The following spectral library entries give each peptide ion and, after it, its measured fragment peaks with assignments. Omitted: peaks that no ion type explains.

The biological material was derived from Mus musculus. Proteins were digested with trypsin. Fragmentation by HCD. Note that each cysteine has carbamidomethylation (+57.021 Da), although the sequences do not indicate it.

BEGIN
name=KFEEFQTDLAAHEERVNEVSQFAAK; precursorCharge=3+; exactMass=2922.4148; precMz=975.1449
mass_to_charge:218.150 int:37 ann:y2
mass_to_charge:289.186 int:37 ann:y3
mass_to_charge:689.358 int:40 ann:y12^2
mass_to_charge:893.432 int:48 ann:y16^2
mass_to_charge:949.989 int:78 ann:y17^2
mass_to_charge:965.963 int:100 ann:b16^2
mass_to_charge:969.144 int:71 ann:prec-H2O^3
mass_to_charge:1007.494 int:30 ann:y18^2
mass_to_charge:1025.446 int:28 ann:b8
mass_to_charge:1058.025 int:69 ann:y19^2
mass_to_charge:1113.528 int:38 ann:y20-NH3^2
mass_to_charge:1122.045 int:48 ann:y20^2
mass_to_charge:1195.601 int:68 ann:y21^2
mass_to_charge:1244.576 int:49 ann:b21^2
mass_to_charge:1260.090 int:41 ann:y22^2
mass_to_charge:1324.635 int:82 ann:y23^2
mass_to_charge:1389.140 int:47 ann:b24^2
mass_to_charge:1398.172 int:74 ann:y24^2
END
ID confidence: 0.99